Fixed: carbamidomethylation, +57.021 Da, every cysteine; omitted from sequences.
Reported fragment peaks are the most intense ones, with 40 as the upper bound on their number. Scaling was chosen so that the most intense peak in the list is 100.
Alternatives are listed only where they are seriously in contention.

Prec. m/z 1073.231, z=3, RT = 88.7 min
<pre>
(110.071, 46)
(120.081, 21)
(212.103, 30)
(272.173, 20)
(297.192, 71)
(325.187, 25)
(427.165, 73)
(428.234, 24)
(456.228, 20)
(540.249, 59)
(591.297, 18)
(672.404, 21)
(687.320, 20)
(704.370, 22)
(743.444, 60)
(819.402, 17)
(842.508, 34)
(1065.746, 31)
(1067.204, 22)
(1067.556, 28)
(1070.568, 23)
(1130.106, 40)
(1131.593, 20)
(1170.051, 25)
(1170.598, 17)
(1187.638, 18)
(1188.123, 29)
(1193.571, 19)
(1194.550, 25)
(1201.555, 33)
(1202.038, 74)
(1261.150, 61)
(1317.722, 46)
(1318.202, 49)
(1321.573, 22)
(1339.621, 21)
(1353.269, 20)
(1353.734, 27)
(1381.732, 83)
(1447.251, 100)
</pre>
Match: GPGIMGAIFDGIQRPLSDISSQTQSIYIPR
Probability: 0.90
Alternatives: -
Modifications: none
Elemental formula: C142H229N39O44S
Explained intensity: 43%
Protein match: V-type proton ATPase catalytic subunit A (Atp6v1a, P50516)
Organism: Mus musculus
Termini: one end was not made by the enzyme
Peak labels:
120.081,immonium F
212.103,b3
272.173,y2
297.192,a4
325.187,b4
428.234,a5
456.228,b5
1067.204,precursor-H2O+++
1067.556,precursor-NH3+++
1130.106,y20++
1187.638,y21++
1261.150,y22++
1317.722,y23++
1381.732,y25++
1447.251,y26++

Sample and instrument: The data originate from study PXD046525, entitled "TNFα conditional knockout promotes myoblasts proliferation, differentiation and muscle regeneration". Sample species: Mus musculus. The study asks how loss of TNFα in muscle affects myoblast differentiation and which proteins in the TNFα pathway change. Primary myoblasts from floxed control and TNFα conditional knockout mice were differentiated for 2 days, and their nuclear and cytoplasmic proteins were profiled separately. Recorded for this sample: material: primary myoblasts; genotype: floxed control (Tnf flox); time: 2 days differentiation; extract: nuclear protein fraction. The protease used was trypsin. Instrument: Orbitrap Exploris 480 (fragmentation by HCD).